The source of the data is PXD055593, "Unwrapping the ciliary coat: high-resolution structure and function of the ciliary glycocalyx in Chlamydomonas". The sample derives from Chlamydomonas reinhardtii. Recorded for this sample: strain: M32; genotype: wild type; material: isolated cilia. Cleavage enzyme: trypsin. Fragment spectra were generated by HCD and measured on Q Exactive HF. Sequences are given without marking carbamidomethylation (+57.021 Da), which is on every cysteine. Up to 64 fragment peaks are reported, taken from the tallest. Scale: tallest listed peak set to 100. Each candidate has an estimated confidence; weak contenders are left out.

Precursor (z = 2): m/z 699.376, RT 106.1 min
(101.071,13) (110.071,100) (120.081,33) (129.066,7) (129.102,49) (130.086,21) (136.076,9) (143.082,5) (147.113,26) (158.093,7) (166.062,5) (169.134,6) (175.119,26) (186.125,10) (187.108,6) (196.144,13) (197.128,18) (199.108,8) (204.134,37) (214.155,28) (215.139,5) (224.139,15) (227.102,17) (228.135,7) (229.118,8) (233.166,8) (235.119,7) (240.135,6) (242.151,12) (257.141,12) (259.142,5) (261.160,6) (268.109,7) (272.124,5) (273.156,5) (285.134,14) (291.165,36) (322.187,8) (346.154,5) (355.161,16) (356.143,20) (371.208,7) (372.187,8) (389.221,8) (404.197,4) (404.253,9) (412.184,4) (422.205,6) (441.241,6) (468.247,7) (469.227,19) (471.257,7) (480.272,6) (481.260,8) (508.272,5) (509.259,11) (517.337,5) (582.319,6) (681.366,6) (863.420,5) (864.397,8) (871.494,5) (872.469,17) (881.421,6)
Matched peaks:
147.113: y1 +K
204.134: y2 +G
291.165: y3 +S
404.253: y4 +I
517.337: y5 +L
872.469: y8 +PEQ(+0.98)
242.151: b2 +QL
389.221: b3 +F
881.421: b7
129.102: y1-H2O
130.086: y1-NH3
186.125: y2-H2O
187.108: y2-NH3
273.156: y3-H2O
224.139: b2-H2O
371.208: b3-H2O
372.187: b3-NH3
508.272: b4-H2O
509.259: b4-NH3
863.420: b7-H2O
864.397: b7-NH3
101.071: a1
214.155: a2
199.108: internal PE-CO
227.102: internal PE
233.166: internal LF-CO
235.119: internal HP
257.141: internal FH-CO
261.160: internal LF
285.134: internal FH
469.227: internal PEQ(+0.98)L
582.319: internal PEQ(+0.98)LI
110.071: H immonium
120.081: F immonium
Candidate: QLFHPEQ(+0.98)LISGK
Estimated confidence: highly likely
Modified residues: deamidation on Q7
Formula: C64H100N16O19
Theoretical neutral mass: 1396.7351 Da
Matched intensity: 70%
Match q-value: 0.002
Observed mass: 1396.737 Da
Residues whose order the peaks leave open: Q1-L2, P5-Q7